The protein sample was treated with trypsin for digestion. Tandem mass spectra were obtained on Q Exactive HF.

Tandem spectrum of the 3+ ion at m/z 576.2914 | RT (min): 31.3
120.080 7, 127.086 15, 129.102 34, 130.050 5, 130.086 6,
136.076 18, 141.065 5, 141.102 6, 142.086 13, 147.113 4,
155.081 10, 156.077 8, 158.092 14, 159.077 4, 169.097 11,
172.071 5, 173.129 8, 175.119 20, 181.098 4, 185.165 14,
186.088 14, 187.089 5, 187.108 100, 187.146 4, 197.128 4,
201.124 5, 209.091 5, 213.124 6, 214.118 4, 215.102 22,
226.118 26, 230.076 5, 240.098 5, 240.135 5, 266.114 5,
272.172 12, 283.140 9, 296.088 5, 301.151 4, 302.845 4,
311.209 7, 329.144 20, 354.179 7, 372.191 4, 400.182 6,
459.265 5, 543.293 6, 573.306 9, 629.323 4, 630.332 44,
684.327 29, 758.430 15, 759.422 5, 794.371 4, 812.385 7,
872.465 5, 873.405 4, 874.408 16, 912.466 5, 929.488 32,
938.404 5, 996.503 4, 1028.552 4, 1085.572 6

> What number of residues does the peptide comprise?
Length: 18 residues.

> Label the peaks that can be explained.
175.12 y1; 459.27 y4; 573.31 y5; 630.33 y6; 758.43 y7; 872.47 y8; 929.49 y9; 1028.55 y10; 1085.57 y11; 543.29 y11++; 215.10 b2; 329.14 b3; 400.18 b4; 158.09 y1-NH3; 912.47 y9-NH3; 187.11 a2; 301.15 a3; 172.07 internal GN; 186.09 internal NA; 214.12 internal VN; 187.09 internal NA M+1

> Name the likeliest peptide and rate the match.
DVNAAGNGVGNKGNANVR
ID confidence: firm

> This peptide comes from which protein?
Class I hydrophobin 1 (rodA, P41746, Aspergillus fumigatus), residues 23 to 40 (other genes whose proteins hold it: 3).

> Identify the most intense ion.
At m/z 187.108 the ion is a2, which denotes the first 2 residues (DV), charge 1+, minus CO.